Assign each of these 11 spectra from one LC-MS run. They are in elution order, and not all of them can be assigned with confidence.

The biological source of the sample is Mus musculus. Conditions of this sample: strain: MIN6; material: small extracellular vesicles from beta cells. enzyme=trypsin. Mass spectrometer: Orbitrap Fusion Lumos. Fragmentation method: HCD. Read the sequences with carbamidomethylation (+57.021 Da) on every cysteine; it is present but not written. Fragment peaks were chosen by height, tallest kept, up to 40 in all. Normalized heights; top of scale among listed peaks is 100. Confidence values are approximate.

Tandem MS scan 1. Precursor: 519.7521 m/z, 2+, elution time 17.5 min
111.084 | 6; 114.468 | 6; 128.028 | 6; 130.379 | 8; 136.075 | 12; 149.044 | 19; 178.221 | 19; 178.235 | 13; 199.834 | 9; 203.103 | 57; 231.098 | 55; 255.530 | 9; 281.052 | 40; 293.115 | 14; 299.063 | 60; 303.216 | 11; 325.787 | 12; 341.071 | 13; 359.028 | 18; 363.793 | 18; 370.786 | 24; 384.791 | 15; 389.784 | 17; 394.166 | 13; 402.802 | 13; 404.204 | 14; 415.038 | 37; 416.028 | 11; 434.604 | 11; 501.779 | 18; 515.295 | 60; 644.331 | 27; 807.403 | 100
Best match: TEYEPDRK via the M+1 peak
Est. probability: 0.95
Modified residues: none; Chemical formula: C44H68N12O17; Calculated monoisotopic mass: 1036.4825 Da; Cleavages seen: 4 of 7; Organism: Mus musculus; Observed mass: 1037.490 Da (M+1 peak)
Assignments:
111.084 | 6 <unknown>; 114.468 | 6 <unknown>; 128.028 | 6 <unknown>; 130.379 | 8 <unknown>; 136.075 | 12 <Y immonium>; 149.044 | 19 <unknown>; 178.221 | 19 <unknown>; 178.235 | 13 <unknown>; 199.834 | 9 <unknown>; 203.103 | 57 <a2>; 231.098 | 55 <b2>; 255.530 | 9 <unknown>; 281.052 | 40 <unknown>; 293.115 | 14 <EY internal>; 299.063 | 60 <unknown>; 303.216 | 11 <y2>; 325.787 | 12 <unknown>; 341.071 | 13 <unknown>; 359.028 | 18 <unknown>; 363.793 | 18 <unknown>; 370.786 | 24 <unknown>; 384.791 | 15 <unknown>; 389.784 | 17 <unknown>; 394.166 | 13 <b3>; 402.802 | 13 <unknown>; 404.204 | 14 <y6²⁺>; 415.038 | 37 <unknown>; 416.028 | 11 <unknown>; 434.604 | 11 <unknown>; 501.779 | 18 <unknown>; 515.295 | 60 <y4>; 644.331 | 27 <y5>; 807.403 | 100 <y6>

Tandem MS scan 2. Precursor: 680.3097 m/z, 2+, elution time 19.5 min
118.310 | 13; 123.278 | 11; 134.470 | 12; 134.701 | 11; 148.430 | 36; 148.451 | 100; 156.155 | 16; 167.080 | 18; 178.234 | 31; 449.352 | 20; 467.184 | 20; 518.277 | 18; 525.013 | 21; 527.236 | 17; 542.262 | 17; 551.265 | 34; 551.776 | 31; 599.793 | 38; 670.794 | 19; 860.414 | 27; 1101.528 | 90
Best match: CPPGSPMNPHHK via the M+1 peak
Est. probability: 0.85
Modified residues: only the fixed ones; Chemical formula: C57H87N19O16S2; Calculated monoisotopic mass: 1357.6020 Da; Cleavages seen: 4 of 11; Organism: Mus musculus; Observed mass: 1358.605 Da (M+1 peak)
Assignments:
118.310 | 13 <unknown>; 123.278 | 11 <unknown>; 134.470 | 12 <unknown>; 134.701 | 11 <unknown>; 148.430 | 36 <unknown>; 148.451 | 100 <unknown>; 156.155 | 16 <unknown>; 167.080 | 18 <unknown>; 178.234 | 31 <unknown>; 449.352 | 20 <unknown>; 467.184 | 20 <unknown>; 518.277 | 18 <y4>; 525.013 | 21 <unknown>; 527.236 | 17 <unknown>; 542.262 | 17 <y10-H2O²⁺>; 551.265 | 34 <y10²⁺>; 551.776 | 31 <unknown>; 599.793 | 38 <y11²⁺>; 670.794 | 19 <p-H2O²⁺>; 860.414 | 27 <y7>; 1101.528 | 90 <y10>

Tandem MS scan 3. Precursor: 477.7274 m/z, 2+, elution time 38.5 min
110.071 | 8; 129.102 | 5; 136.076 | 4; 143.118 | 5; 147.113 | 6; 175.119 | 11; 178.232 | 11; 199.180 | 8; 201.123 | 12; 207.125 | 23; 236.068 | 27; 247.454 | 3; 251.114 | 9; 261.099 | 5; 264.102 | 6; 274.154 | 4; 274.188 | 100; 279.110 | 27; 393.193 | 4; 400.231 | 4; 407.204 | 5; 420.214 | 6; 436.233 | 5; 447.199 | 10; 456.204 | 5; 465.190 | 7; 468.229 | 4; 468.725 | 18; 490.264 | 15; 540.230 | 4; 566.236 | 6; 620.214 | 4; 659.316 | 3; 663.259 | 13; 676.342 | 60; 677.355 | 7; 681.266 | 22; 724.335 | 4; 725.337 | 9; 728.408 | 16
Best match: [Delta:H(2)C(2)]-DHWTDVR
Est. probability: 0.85
Modified residues: an acetaldehyde adduct on the N-terminus; Calculated monoisotopic mass: 953.4355 Da; Cleavages seen: 6 of 6; Organism: Mus musculus; Observed mass: 953.440 Da
Assignments:
110.071 | 8 <H immonium>; 129.102 | 5 <unknown>; 136.076 | 4 <unknown>; 143.118 | 5 <unknown>; 147.113 | 6 <unknown>; 175.119 | 11 <y1>; 178.232 | 11 <unknown>; 199.180 | 8 <unknown>; 201.123 | 12 <unknown>; 207.125 | 23 <unknown>; 236.068 | 27 <unknown>; 247.454 | 3 <unknown>; 251.114 | 9 <a2>; 261.099 | 5 <b2-H2O>; 264.102 | 6 <unknown>; 274.154 | 4 <unknown>; 274.188 | 100 <y2>; 279.110 | 27 <b2>; 393.193 | 4 <unknown>; 400.231 | 4 <unknown>; 407.204 | 5 <y6²⁺>; 420.214 | 6 <unknown>; 436.233 | 5 <unknown>; 447.199 | 10 <unknown>; 456.204 | 5 <unknown>; 465.190 | 7 <b3>; 468.229 | 4 <unknown>; 468.725 | 18 <p-H2O²⁺>; 490.264 | 15 <y4>; 540.230 | 4 <unknown>; 566.236 | 6 <b4>; 620.214 | 4 <unknown>; 659.316 | 3 <y5-NH3>; 663.259 | 13 <b5-H2O>; 676.342 | 60 <y5>; 677.355 | 7 <unknown>; 681.266 | 22 <b5>; 724.335 | 4 <unknown>; 725.337 | 9 <unknown>; 728.408 | 16 <unknown>

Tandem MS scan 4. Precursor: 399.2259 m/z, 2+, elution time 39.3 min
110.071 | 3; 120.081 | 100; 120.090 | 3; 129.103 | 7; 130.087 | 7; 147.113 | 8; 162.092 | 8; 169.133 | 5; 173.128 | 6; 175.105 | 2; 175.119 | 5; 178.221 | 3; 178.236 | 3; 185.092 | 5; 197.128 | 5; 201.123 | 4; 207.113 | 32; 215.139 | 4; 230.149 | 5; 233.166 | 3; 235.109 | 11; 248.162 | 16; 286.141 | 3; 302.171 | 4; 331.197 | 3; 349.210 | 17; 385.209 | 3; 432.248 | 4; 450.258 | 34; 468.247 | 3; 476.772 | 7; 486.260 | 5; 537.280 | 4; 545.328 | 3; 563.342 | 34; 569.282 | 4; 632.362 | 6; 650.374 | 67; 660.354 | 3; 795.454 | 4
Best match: FSITTTK
Est. probability: 0.99
Modified residues: none; Chemical formula: C36H60N8O12; Calculated monoisotopic mass: 796.4331 Da; Cleavages seen: 6 of 6; Organism: Bos taurus; Observed mass: 796.437 Da
Assignments:
110.071 | 3 <unknown>; 120.081 | 100 <F immonium>; 120.090 | 3 <unknown>; 129.103 | 7 <y1-H2O>; 130.087 | 7 <y1-NH3>; 147.113 | 8 <y1>; 162.092 | 8 <unknown>; 169.133 | 5 <unknown>; 173.128 | 6 <SI-CO internal>; 175.105 | 2 <unknown>; 175.119 | 5 <unknown>; 178.221 | 3 <unknown>; 178.236 | 3 <unknown>; 185.092 | 5 <unknown>; 197.128 | 5 <IT-H2O internal>; 201.123 | 4 <SI internal>; 207.113 | 32 <a2>; 215.139 | 4 <IT internal>; 230.149 | 5 <y2-H2O>; 233.166 | 3 <unknown>; 235.109 | 11 <b2>; 248.162 | 16 <y2>; 286.141 | 3 <unknown>; 302.171 | 4 <SIT internal>; 331.197 | 3 <y3-H2O>; 349.210 | 17 <y3>; 385.209 | 3 <unknown>; 432.248 | 4 <y4-H2O>; 450.258 | 34 <y4>; 468.247 | 3 <unknown>; 476.772 | 7 <unknown>; 486.260 | 5 <unknown>; 537.280 | 4 <unknown>; 545.328 | 3 <y5-H2O>; 563.342 | 34 <y5>; 569.282 | 4 <unknown>; 632.362 | 6 <y6-H2O>; 650.374 | 67 <y6>; 660.354 | 3 <unknown>; 795.454 | 4 <unknown>

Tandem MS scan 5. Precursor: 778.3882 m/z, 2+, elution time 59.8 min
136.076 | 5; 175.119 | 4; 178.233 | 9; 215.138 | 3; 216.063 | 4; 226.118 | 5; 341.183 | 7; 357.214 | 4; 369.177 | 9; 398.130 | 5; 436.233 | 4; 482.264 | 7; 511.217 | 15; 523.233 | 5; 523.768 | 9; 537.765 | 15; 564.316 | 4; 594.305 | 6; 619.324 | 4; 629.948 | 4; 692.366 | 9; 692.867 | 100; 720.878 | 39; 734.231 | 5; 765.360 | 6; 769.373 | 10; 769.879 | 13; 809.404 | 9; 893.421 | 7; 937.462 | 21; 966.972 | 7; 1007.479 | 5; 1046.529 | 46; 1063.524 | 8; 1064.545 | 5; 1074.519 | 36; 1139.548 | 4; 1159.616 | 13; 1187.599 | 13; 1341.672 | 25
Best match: DGPVIHQEMIGGFR
Est. probability: 0.99
Modified residues: none; Chemical formula: C68H106N20O20S; Calculated monoisotopic mass: 1554.7613 Da; Cleavages seen: 9 of 13; Observed mass: 1554.762 Da
Assignments:
136.076 | 5 <unknown>; 175.119 | 4 <y1>; 178.233 | 9 <unknown>; 215.138 | 3 <unknown>; 216.063 | 4 <unknown>; 226.118 | 5 <unknown>; 341.183 | 7 <a4>; 357.214 | 4 <unknown>; 369.177 | 9 <b4>; 398.130 | 5 <unknown>; 436.233 | 4 <y4>; 482.264 | 7 <b5>; 511.217 | 15 <unknown>; 523.233 | 5 <unknown>; 523.768 | 9 <unknown>; 537.765 | 15 <y9²⁺>; 564.316 | 4 <unknown>; 594.305 | 6 <y10²⁺>; 619.324 | 4 <b6>; 629.948 | 4 <unknown>; 692.366 | 9 <y12²⁺>; 692.867 | 100 <unknown>; 720.878 | 39 <y13²⁺>; 734.231 | 5 <unknown>; 765.360 | 6 <unknown>; 769.373 | 10 <unknown>; 769.879 | 13 <p-NH3²⁺>; 809.404 | 9 <y7>; 893.421 | 7 <unknown>; 937.462 | 21 <y8>; 966.972 | 7 <unknown>; 1007.479 | 5 <b9>; 1046.529 | 46 <unknown>; 1063.524 | 8 <unknown>; 1064.545 | 5 <unknown>; 1074.519 | 36 <y9>; 1139.548 | 4 <unknown>; 1159.616 | 13 <unknown>; 1187.599 | 13 <y10>; 1341.672 | 25 <unknown>

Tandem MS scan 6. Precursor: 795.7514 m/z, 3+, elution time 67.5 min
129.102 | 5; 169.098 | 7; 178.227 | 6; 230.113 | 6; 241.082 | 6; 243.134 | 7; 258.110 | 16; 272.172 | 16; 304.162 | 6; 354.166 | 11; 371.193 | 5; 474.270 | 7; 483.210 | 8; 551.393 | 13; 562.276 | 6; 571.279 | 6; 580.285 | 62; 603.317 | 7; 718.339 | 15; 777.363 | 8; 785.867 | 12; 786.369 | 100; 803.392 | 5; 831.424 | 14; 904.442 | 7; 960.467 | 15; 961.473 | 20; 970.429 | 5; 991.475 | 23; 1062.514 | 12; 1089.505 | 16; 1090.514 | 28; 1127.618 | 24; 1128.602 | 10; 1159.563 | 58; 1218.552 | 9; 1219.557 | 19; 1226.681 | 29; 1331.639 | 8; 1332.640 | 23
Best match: SEATTWKPLLVPASTENVNEAK
Est. probability: 0.90
Modified residues: none; Chemical formula: C105H169N27O36; Calculated monoisotopic mass: 2384.2224 Da; Cleavages seen: 6 of 21; Organism: Bos taurus; Observed mass: 2384.232 Da
Assignments:
129.102 | 5 <y1-H2O>; 169.098 | 7 <PA internal>; 178.227 | 6 <unknown>; 230.113 | 6 <unknown>; 241.082 | 6 <unknown>; 243.134 | 7 <unknown>; 258.110 | 16 <unknown>; 272.172 | 16 <unknown>; 304.162 | 6 <unknown>; 354.166 | 11 <unknown>; 371.193 | 5 <unknown>; 474.270 | 7 <unknown>; 483.210 | 8 <unknown>; 551.393 | 13 <unknown>; 562.276 | 6 <unknown>; 571.279 | 6 <y11-H2O²⁺>; 580.285 | 62 <y11²⁺>; 603.317 | 7 <unknown>; 718.339 | 15 <unknown>; 777.363 | 8 <unknown>; 785.867 | 12 <unknown>; 786.369 | 100 <unknown>; 803.392 | 5 <y7>; 831.424 | 14 <unknown>; 904.442 | 7 <y8>; 960.467 | 15 <unknown>; 961.473 | 20 <unknown>; 970.429 | 5 <unknown>; 991.475 | 23 <y9>; 1062.514 | 12 <y10>; 1089.505 | 16 <unknown>; 1090.514 | 28 <unknown>; 1127.618 | 24 <b10>; 1128.602 | 10 <unknown>; 1159.563 | 58 <y11>; 1218.552 | 9 <unknown>; 1219.557 | 19 <unknown>; 1226.681 | 29 <b11>; 1331.639 | 8 <unknown>; 1332.640 | 23 <unknown>

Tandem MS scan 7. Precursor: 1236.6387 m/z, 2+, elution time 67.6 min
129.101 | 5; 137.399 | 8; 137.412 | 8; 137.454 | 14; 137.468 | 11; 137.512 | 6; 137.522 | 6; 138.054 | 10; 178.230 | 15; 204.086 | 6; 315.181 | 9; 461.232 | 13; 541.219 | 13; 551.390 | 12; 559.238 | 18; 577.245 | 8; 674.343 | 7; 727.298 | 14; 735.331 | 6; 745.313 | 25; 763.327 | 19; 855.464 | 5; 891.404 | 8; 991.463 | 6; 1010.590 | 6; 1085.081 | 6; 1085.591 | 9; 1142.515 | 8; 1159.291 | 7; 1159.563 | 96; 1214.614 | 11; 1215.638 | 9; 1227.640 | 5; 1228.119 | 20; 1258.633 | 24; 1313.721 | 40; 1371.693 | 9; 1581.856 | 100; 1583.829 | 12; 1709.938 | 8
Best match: SSEATTWKPLLVPASTENVNEAK
Est. probability: 0.90
Modified residues: none; Chemical formula: C108H174N28O38; Calculated monoisotopic mass: 2471.2544 Da; Cleavages seen: 10 of 22; Organism: Bos taurus; Observed mass: 2471.263 Da
Assignments:
129.101 | 5 <y1-H2O>; 137.399 | 8 <unknown>; 137.412 | 8 <unknown>; 137.454 | 14 <unknown>; 137.468 | 11 <unknown>; 137.512 | 6 <unknown>; 137.522 | 6 <unknown>; 138.054 | 10 <unknown>; 178.230 | 15 <unknown>; 204.086 | 6 <unknown>; 315.181 | 9 <WK internal>; 461.232 | 13 <y4>; 541.219 | 13 <unknown>; 551.390 | 12 <unknown>; 559.238 | 18 <b6-H2O>; 577.245 | 8 <b6>; 674.343 | 7 <y6>; 727.298 | 14 <unknown>; 735.331 | 6 <a7>; 745.313 | 25 <b7-H2O>; 763.327 | 19 <b7>; 855.464 | 5 <y16²⁺>; 891.404 | 8 <b8>; 991.463 | 6 <y9>; 1010.590 | 6 <unknown>; 1085.081 | 6 <y20²⁺>; 1085.591 | 9 <y20²⁺ 13C>; 1142.515 | 8 <y11-NH3>; 1159.291 | 7 <unknown>; 1159.563 | 96 <y11>; 1214.614 | 11 <unknown>; 1215.638 | 9 <unknown>; 1227.640 | 5 <p-H2O²⁺>; 1228.119 | 20 <p-NH3²⁺>; 1258.633 | 24 <y12>; 1313.721 | 40 <b12>; 1371.693 | 9 <y13>; 1581.856 | 100 <y15>; 1583.829 | 12 <unknown>; 1709.938 | 8 <y16>

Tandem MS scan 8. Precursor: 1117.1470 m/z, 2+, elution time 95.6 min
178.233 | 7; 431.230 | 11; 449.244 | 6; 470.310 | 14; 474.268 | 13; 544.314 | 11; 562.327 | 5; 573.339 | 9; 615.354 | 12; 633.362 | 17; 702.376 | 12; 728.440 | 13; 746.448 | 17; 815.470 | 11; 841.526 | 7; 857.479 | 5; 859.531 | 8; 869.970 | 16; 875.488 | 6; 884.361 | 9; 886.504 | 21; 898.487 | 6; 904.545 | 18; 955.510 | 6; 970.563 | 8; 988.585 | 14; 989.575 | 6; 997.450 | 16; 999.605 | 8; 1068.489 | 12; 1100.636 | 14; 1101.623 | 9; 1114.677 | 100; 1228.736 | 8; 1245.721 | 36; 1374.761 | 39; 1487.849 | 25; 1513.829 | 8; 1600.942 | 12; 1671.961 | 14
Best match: AYITIALLEMPLPVTHPVVR
Est. probability: 0.90
Modified residues: none; Chemical formula: C105H173N25O26S; Calculated monoisotopic mass: 2232.2704 Da; Cleavages seen: 9 of 19; Organism: Bos taurus; Observed mass: 2232.279 Da
Assignments:
178.233 | 7 <unknown>; 431.230 | 11 <b4-H2O>; 449.244 | 6 <b4>; 470.310 | 14 <y4>; 474.268 | 13 <unknown>; 544.314 | 11 <b5-H2O>; 562.327 | 5 <b5>; 573.339 | 9 <unknown>; 615.354 | 12 <b6-H2O>; 633.362 | 17 <b6>; 702.376 | 12 <unknown>; 728.440 | 13 <b7-H2O>; 746.448 | 17 <b7>; 815.470 | 11 <unknown>; 841.526 | 7 <b8-H2O>; 857.479 | 5 <unknown>; 859.531 | 8 <b8>; 869.970 | 16 <unknown>; 875.488 | 6 <unknown>; 884.361 | 9 <unknown>; 886.504 | 21 <unknown>; 898.487 | 6 <unknown>; 904.545 | 18 <y8>; 955.510 | 6 <unknown>; 970.563 | 8 <b9-H2O>; 988.585 | 14 <b9>; 989.575 | 6 <unknown>; 997.450 | 16 <unknown>; 999.605 | 8 <y9-H2O>; 1068.489 | 12 <unknown>; 1100.636 | 14 <unknown>; 1101.623 | 9 <unknown>; 1114.677 | 100 <y10>; 1228.736 | 8 <unknown>; 1245.721 | 36 <y11>; 1374.761 | 39 <y12>; 1487.849 | 25 <y13>; 1513.829 | 8 <unknown>; 1600.942 | 12 <y14>; 1671.961 | 14 <y15>

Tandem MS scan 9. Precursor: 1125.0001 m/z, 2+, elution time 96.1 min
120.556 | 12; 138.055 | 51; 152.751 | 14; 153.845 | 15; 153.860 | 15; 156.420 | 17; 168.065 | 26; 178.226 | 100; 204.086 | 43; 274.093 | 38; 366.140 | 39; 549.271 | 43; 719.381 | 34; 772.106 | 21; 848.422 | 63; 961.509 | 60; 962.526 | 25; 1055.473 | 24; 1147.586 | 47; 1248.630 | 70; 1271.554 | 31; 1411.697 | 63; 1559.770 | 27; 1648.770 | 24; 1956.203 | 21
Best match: GEDDGESFYTWLEGLCLEK via the M+1 peak
Est. probability: 0.90
Modified residues: only the fixed ones; Chemical formula: C99H142N22O36S; Calculated monoisotopic mass: 2246.9678 Da; Cleavages seen: 7 of 18; Organism: Mus musculus; Observed mass: 2247.986 Da (M+1 peak)
Assignments:
120.556 | 12 <unknown>; 138.055 | 51 <unknown>; 152.751 | 14 <unknown>; 153.845 | 15 <unknown>; 153.860 | 15 <unknown>; 156.420 | 17 <unknown>; 168.065 | 26 <unknown>; 178.226 | 100 <unknown>; 204.086 | 43 <unknown>; 274.093 | 38 <unknown>; 366.140 | 39 <unknown>; 549.271 | 43 <y4>; 719.381 | 34 <y6>; 772.106 | 21 <unknown>; 848.422 | 63 <y7>; 961.509 | 60 <y8>; 962.526 | 25 <unknown>; 1055.473 | 24 <unknown>; 1147.586 | 47 <y9>; 1248.630 | 70 <y10>; 1271.554 | 31 <unknown>; 1411.697 | 63 <y11>; 1559.770 | 27 <unknown>; 1648.770 | 24 <unknown>; 1956.203 | 21 <unknown>

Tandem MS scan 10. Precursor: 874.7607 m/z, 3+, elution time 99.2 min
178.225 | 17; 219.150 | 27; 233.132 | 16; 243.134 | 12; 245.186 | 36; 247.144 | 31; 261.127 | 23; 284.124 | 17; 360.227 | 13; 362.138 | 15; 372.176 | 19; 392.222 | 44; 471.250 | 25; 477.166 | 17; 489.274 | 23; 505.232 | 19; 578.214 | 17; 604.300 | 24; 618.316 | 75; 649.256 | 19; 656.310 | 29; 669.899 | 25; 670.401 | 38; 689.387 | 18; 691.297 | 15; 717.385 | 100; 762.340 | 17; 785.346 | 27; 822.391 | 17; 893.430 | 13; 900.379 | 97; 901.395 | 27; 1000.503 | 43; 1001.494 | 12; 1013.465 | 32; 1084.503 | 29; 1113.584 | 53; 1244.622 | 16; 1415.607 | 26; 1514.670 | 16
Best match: FVIEEVPGELMQEDLATDDVM[Oxidation]LL
Est. probability: 0.99
Modified residues: oxidation on M21; Chemical formula: C115H184N24O41S2; Calculated monoisotopic mass: 2621.2492 Da; Cleavages seen: 12 of 22; Observed mass: 2621.260 Da
Assignments:
178.225 | 17 <unknown>; 219.150 | 27 <a2>; 233.132 | 16 <M[Oxidation]L-CO internal>; 243.134 | 12 <IE internal>; 245.186 | 36 <y2>; 247.144 | 31 <b2>; 261.127 | 23 <M[Oxidation]L internal>; 284.124 | 17 <PGE internal>; 360.227 | 13 <b3>; 362.138 | 15 <DVM[Oxidation] internal>; 372.176 | 19 <IEE internal>; 392.222 | 44 <y3>; 471.250 | 25 <unknown>; 477.166 | 17 <DDVM[Oxidation] internal>; 489.274 | 23 <b4>; 505.232 | 19 <unknown>; 578.214 | 17 <unknown>; 604.300 | 24 <unknown>; 618.316 | 75 <b5>; 649.256 | 19 <unknown>; 656.310 | 29 <PGELMQ internal>; 669.899 | 25 <unknown>; 670.401 | 38 <unknown>; 689.387 | 18 <a6>; 691.297 | 15 <unknown>; 717.385 | 100 <b6>; 762.340 | 17 <unknown>; 785.346 | 27 <unknown>; 822.391 | 17 <y7>; 893.430 | 13 <y8>; 900.379 | 97 <unknown>; 901.395 | 27 <unknown>; 1000.503 | 43 <b9>; 1001.494 | 12 <unknown>; 1013.465 | 32 <unknown>; 1084.503 | 29 <unknown>; 1113.584 | 53 <b10>; 1244.622 | 16 <b11>; 1415.607 | 26 <unknown>; 1514.670 | 16 <unknown>

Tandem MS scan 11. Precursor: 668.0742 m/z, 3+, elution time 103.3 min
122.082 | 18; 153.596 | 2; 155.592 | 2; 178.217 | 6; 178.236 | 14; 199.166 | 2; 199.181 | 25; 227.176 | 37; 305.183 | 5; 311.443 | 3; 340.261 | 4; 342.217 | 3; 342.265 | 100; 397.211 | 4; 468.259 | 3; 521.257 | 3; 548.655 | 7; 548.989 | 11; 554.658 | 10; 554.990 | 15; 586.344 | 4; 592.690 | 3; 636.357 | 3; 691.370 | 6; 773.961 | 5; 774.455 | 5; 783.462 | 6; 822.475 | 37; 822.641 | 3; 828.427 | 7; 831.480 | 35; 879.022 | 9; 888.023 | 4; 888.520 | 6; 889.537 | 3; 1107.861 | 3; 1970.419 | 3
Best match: LLISVGLLAKETGSLGRFK
Est. probability: 0.30
Observed mass: 2001.201 Da
Assignments:
122.082 | 18 <unknown>; 153.596 | 2 <unknown>; 155.592 | 2 <unknown>; 178.217 | 6 <unknown>; 178.236 | 14 <unknown>; 199.166 | 2 <unknown>; 199.181 | 25 <a2>; 227.176 | 37 <b2>; 305.183 | 5 <unknown>; 311.443 | 3 <unknown>; 340.261 | 4 <b3>; 342.217 | 3 <unknown>; 342.265 | 100 <unknown>; 397.211 | 4 <unknown>; 468.259 | 3 <unknown>; 521.257 | 3 <unknown>; 548.655 | 7 <unknown>; 548.989 | 11 <unknown>; 554.658 | 10 <unknown>; 554.990 | 15 <y16³⁺>; 586.344 | 4 <unknown>; 592.690 | 3 <unknown>; 636.357 | 3 <unknown>; 691.370 | 6 <unknown>; 773.961 | 5 <unknown>; 774.455 | 5 <unknown>; 783.462 | 6 <unknown>; 822.475 | 37 <unknown>; 822.641 | 3 <unknown>; 828.427 | 7 <unknown>; 831.480 | 35 <unknown>; 879.022 | 9 <unknown>; 888.023 | 4 <unknown>; 888.520 | 6 <y17²⁺>; 889.537 | 3 <unknown>; 1107.861 | 3 <unknown>; 1970.419 | 3 <unknown>